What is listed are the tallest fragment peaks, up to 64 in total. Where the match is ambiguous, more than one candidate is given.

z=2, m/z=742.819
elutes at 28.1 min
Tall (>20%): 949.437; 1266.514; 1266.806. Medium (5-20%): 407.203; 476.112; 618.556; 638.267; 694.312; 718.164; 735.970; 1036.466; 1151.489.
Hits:
  AFDDSPASSAEMEK (fairly high)
Calculated monoisotopic mass: 1483.6137 Da
Matched intensity: 73%
Bond coverage: 6 of 13
What each peak is:
  407.203 y3
  694.312 y6
  949.437 y9
  1036.466 y10
  1151.489 y11
  1266.514 y12

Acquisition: The sample was sourced from Arabidopsis thaliana. Sample details: strain: Col-0; time: 2.5 weeks growth; medium: soil, 16 hour photoperiod. Proteins were proteolysed with trypsin. Data acquired on Q Exactive.